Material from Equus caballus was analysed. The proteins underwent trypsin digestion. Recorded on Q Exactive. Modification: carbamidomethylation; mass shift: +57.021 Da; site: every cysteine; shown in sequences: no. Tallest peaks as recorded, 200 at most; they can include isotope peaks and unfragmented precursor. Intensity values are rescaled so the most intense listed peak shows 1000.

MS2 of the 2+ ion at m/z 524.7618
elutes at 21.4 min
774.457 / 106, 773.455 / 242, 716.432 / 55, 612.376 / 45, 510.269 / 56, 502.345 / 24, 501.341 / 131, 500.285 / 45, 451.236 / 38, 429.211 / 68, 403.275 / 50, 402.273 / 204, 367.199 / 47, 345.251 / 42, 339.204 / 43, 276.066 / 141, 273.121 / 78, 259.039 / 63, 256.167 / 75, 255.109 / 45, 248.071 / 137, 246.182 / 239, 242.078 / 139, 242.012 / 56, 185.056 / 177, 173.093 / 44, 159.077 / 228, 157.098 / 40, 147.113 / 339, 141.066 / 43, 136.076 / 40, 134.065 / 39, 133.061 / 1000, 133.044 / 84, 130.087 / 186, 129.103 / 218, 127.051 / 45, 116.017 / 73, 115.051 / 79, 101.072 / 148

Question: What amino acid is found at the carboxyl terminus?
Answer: Residue: lysine (K).

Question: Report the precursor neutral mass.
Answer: 1047.509 Da; that is (m/z − 1.00728) times 2.

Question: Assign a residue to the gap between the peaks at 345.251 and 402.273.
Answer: The gap equals 57.022 and corresponds to glycine (G), which has a residue mass of 57.021.

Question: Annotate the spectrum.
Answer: 147.113 (y1 +K), 246.182 (y2 +V), 345.251 (y3 +V), 402.273 (y4 +G), 501.341 (y5 +V), 716.432 (y7 +SQ), 773.455 (y8 +G), 276.066 (b2 +DC), 129.103 (y1-H2O), 130.087 (y1-NH3), 612.376 (y6-NH3), 248.071 (a2), 255.109 (internal GSQ-H2O), 256.167 (internal VGV), 273.121 (internal GSQ), 101.072 (imm. Q), 133.044 (imm. C(cam)), 403.275 (y4 13C), 502.345 (y5 13C), 774.457 (y8 13C)

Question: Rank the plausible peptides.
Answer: DCGSQVGVVK
Conf.: confident, 99%

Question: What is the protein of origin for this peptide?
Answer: NPC intracellular cholesterol transporter 2 (NPC2, F7CIW5), residues 26 to 35.

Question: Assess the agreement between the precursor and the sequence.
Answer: The theoretical m/z is 524.7582, which gives an error of +6.8 ppm.

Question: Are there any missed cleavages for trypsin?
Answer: There are none.